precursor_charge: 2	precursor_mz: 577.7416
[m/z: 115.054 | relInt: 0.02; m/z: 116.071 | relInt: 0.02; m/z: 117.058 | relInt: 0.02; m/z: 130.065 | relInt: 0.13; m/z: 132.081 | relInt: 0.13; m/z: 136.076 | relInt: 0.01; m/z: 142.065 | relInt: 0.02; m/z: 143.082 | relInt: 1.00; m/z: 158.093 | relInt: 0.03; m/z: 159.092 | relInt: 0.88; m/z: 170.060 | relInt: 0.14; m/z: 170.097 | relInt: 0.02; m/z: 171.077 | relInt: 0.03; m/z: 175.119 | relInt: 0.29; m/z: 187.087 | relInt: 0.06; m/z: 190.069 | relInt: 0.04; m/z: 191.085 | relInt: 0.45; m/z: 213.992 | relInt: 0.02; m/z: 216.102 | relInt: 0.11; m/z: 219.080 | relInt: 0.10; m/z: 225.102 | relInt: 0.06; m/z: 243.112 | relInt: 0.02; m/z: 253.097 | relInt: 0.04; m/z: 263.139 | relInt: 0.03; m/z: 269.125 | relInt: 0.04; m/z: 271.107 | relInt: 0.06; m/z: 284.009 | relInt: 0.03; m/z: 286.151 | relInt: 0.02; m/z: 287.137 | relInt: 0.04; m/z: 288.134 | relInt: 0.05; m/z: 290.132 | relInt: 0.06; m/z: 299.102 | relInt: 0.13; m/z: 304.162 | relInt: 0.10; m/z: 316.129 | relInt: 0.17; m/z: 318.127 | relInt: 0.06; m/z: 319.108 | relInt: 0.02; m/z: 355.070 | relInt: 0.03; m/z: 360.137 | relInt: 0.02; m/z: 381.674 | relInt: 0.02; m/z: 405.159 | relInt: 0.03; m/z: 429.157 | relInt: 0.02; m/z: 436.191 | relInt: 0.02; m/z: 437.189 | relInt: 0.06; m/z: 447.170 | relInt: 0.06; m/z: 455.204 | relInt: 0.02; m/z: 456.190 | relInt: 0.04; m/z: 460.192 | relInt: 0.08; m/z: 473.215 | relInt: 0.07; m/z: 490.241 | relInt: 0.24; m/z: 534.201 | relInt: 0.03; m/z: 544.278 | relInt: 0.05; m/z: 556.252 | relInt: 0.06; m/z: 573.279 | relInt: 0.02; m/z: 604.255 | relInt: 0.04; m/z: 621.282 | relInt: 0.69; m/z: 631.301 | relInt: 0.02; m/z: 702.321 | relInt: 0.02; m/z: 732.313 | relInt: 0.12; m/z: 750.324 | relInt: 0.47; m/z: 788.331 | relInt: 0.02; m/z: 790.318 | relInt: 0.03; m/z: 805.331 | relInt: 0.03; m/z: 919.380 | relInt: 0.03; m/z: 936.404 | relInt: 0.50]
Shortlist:
* SMWEMWER | secure
Modifications: none
Theoretical neutral mass: 1153.4685 Da
Bond coverage: 6 of 7
From protein: Nuclear receptor ROR-gamma (RORC, P51449)
Location: 312-319
Organism: Homo sapiens
Stretches of unproven order: S1-M2
Peak assignments:
mz,ion
175.12,y(1)
304.16,y(2)
490.24,y(3)
621.28,y(4)
750.32,y(5)
936.40,y(6)
219.08,b(2)
405.16,b(3)
534.20,b(4)
158.09,y(1)-17
286.15,y(2)-18
287.14,y(2)-17
473.22,y(3)-17
604.26,y(4)-17
732.31,y(5)-18
919.38,y(6)-17
460.19,y(6)-17^2+
191.09,a(2)
288.13,WE-28 internal
290.13,MW-28 internal
316.13,WE internal
318.13,MW internal
429.16,MWE-18 internal
447.17,MWE internal
159.09,Imm-W

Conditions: Biological source: Homo sapiens. Digestion: trypsin. These are HCD spectra.